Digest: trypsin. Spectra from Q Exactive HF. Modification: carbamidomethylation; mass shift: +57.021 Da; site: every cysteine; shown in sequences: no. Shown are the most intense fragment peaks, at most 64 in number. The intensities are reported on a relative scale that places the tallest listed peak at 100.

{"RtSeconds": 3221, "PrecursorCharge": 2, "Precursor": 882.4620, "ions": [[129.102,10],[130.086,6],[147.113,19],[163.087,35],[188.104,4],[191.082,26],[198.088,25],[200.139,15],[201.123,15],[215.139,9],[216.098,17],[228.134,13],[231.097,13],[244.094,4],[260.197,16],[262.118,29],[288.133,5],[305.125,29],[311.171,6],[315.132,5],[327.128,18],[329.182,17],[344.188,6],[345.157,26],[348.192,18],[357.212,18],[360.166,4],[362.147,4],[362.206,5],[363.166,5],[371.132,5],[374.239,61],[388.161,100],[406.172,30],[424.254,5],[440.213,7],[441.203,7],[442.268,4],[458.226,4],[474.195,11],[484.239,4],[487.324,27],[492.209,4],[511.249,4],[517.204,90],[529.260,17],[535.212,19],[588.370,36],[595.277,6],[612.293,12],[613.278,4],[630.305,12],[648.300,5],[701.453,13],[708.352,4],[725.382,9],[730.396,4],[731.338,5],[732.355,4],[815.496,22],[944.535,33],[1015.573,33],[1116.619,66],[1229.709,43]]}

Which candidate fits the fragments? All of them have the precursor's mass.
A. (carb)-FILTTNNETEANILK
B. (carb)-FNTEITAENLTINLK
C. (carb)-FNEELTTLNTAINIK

Result: B, (carb)-FNTEITAENLTINLK. b and y ion matches: 4 for A, 17 for B and 7 for C.

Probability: 90%
Peak annotations: y1-H2O+ (129.10), y1-NH3+ (130.09), y1+ (147.11), a1+ (163.09), int. NT-CO (188.10), b1+ (191.08), int. NT-H2O (198.09), int. NL-CO (200.14), int. IT (215.14), int. NT (216.10), int. NL (228.13), int. TE (231.10), int. EN (244.09), y2+ (260.20), b2+ (305.13), int. NLT-H2O (311.17), int. AEN (315.13), int. NLT (329.18), y3-NH3+ (357.21), y3+ (374.24), b3-H2O+ (388.16), b3+ (406.17), int. NLTI (442.27), int. NTEI (458.23), y4+ (487.32), b4-H2O+ (517.20), b4+ (535.21), y5+ (588.37), b5+ (648.30), y6+ (701.45), y13++ (730.40), b6-H2O+ (731.34), y7+ (815.50), y8+ (944.54), y9+ (1015.57), y10+ (1116.62), y11+ (1229.71)